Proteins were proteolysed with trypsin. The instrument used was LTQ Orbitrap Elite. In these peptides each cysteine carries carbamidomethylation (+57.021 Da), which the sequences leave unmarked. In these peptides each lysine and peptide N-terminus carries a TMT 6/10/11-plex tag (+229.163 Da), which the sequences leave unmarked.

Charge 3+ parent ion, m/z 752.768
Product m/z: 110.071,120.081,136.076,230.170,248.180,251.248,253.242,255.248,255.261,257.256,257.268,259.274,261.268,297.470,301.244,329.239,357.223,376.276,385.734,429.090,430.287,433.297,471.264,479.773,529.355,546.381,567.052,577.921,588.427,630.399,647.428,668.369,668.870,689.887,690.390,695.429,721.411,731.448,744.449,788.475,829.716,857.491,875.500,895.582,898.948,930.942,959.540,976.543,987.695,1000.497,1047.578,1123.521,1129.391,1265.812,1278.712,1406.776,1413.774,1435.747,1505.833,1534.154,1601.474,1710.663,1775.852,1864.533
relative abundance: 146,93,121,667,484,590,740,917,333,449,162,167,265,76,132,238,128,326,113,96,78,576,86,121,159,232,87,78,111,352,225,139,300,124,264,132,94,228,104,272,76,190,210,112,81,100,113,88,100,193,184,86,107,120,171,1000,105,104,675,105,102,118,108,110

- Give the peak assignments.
  y1 +K 376.276
y2 +G 433.297
y3 +I 546.381
y4 +T 647.428
b1 +V 329.239
b2 +T 430.287
b3 +V 529.355
b4 +T 630.399
b5 +T 731.448
b6 +G 788.475
b7 +S 875.500
b8 +T 976.543
b9 +A 1047.578
b7-H2O 857.491
a1 301.244
F immonium 120.081
intact tag 230.170

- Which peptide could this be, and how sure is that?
  VTVTTGSTALTNSFTIGK (confidence 99%)

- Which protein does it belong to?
  Fatty acid-binding protein, liver-type (A0A3Q2DFZ8), residues 50 to 67.

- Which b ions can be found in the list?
  b1, b2, b3, b4, b5, b6, b7, b8 and b9.